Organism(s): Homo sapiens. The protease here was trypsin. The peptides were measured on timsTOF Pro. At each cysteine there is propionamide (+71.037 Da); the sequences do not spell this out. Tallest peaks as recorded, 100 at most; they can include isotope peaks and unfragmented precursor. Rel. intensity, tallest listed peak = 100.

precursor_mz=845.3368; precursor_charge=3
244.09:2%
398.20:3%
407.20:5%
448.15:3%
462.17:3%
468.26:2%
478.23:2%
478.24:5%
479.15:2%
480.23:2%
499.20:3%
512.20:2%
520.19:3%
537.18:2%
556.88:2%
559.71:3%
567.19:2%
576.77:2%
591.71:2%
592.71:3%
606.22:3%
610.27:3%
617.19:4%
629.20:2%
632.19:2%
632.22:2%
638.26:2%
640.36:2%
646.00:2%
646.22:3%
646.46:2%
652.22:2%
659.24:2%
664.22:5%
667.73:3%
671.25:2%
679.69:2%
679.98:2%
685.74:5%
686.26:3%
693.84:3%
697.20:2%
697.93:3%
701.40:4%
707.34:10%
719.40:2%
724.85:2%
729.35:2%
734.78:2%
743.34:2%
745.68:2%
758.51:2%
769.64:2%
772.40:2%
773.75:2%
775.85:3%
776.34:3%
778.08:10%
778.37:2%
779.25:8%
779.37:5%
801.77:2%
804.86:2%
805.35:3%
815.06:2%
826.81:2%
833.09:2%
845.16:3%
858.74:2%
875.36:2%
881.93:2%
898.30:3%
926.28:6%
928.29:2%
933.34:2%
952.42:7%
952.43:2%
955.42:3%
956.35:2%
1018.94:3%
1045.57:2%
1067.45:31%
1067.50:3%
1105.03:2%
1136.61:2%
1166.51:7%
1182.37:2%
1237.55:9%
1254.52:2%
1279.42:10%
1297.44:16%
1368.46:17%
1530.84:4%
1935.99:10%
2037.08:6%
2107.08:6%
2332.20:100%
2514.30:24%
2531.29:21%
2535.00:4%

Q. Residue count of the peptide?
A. 22 amino acid residues.

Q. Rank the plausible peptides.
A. NADM[+15.9949]SEDM[+15.9949]QQDAVDCATQAMEK
Probability: 0.99

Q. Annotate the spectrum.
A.
m/z 407.20: y3
m/z 478.23: y4
m/z 707.34: y6
m/z 778.37: y7
m/z 952.42: y8
m/z 1067.45: y9
m/z 1166.51: y10
m/z 1237.55: y11
m/z 804.86: y14²⁺
m/z 448.15: b4
m/z 664.22: b6
m/z 779.25: b7
m/z 926.28: b8
m/z 1297.44: b11
m/z 1368.46: b12
m/z 610.27: y11-H2O²⁺
m/z 646.22: b6-H2O
m/z 1279.42: b11-H2O

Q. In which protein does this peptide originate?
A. Dynein light chain 2, cytoplasmic (DYNLL2, Q96FJ2), residues 10 to 31.

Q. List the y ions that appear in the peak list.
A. y3, y4, y6, y7, y8, y9, y10, y11 and y14.

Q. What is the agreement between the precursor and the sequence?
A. Calculated m/z 845.3310 implies an error of +6.8 ppm.